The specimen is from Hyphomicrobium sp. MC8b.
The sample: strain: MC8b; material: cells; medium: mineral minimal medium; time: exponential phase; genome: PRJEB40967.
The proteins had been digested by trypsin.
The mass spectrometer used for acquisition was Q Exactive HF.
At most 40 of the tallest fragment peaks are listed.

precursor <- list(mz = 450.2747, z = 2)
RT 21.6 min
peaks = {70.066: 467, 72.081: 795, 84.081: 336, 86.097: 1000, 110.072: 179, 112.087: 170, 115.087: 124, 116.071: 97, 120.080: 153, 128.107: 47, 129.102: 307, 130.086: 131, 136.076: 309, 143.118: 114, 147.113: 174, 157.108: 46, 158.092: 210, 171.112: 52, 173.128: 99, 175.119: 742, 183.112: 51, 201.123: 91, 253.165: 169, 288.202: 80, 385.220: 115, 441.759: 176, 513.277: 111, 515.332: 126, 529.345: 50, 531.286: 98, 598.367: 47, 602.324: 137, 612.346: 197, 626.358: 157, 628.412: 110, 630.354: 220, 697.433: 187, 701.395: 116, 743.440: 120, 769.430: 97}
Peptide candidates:
1. IRDLNIR (confidence 55%)
2. RIDAGVLR (confidence 10%)
Peak labels (best match): immonium L/I = 86.097; immonium R-NH3 = 112.087; y1-H2O+ = 157.108; y1-NH3+ = 158.092; y1+ = 175.119; b2-NH3+ = 253.165; y2+ = 288.202; b3+ = 385.220; p-NH3++ = 441.759; y4+ = 515.332; b5+ = 612.346; y5+ = 630.354; y6-NH3+ = 769.430